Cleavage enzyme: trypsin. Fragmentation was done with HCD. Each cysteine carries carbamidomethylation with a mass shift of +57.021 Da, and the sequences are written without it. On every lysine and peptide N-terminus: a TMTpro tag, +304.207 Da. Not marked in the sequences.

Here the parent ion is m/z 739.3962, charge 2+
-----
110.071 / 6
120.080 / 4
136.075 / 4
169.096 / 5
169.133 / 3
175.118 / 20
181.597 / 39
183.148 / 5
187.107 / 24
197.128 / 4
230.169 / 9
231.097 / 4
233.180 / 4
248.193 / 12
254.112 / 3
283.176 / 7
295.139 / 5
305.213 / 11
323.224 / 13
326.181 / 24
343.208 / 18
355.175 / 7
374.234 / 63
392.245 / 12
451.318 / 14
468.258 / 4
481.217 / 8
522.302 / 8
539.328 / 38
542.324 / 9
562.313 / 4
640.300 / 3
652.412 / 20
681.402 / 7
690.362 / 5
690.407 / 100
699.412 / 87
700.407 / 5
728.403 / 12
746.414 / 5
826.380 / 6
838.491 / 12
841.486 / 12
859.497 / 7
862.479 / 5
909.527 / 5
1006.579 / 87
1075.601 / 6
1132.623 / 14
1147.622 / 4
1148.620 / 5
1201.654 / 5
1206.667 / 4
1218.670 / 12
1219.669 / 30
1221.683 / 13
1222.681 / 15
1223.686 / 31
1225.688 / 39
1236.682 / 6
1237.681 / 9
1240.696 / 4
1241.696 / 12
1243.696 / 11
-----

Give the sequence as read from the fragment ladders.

The uncharged mass of the precursor at m/z 739.3962 (2+) is 1476.778 Da.

The y ions, taken from the C-terminus, build up from water plus a proton (19.018):
y1 175.118: +156.100 = R
y3 343.208: +168.090 = a gap consistent with A + P
y5 539.328: +196.120 = a gap consistent with P + V
y6 652.412: +113.084 = L/I
y7 838.491: +186.079 = W
y8 909.527: +71.036 = A
y9 1006.579: +97.052 = P
Step from the final y ion to the whole peptide (MH+): 471.21 = S(+79.97) with the terminal +304.21

Beginning at a proton (1.007), read the b ions from the N-terminus:
b ion 640.300: +639.293 = residues left unassigned
b ion 826.380: +186.080 = W

Sequence with mass gaps: S[Phospho]PAWL<196.120><168.090>R. I and L are not distinguished.

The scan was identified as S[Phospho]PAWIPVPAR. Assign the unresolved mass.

PV weighs 196.121, for the gap of 196.120.
PA weighs 168.090, for the gap of 168.090.
Whole peptide: calculated 1476.781 Da, measured 1476.778.

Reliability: very high, 99%
Peaks accounted for:
- 175.118: y(1)
- 343.208: y(3)
- 539.328: y(5)
- 652.412: y(6)
- 838.491: y(7)
- 909.527: y(8)
- 1006.579: y(9)
- 640.300: b(3)
- 826.380: b(4)
- 326.181: y(3)-17
- 522.302: y(5)-17
- 542.324: b(3)-98
- 728.403: b(4)-98
- 841.486: b(5)-98
- 690.407: parent-98^2
- 355.175: PAW internal
- 468.258: PAWI internal
- 305.213: cleaved tag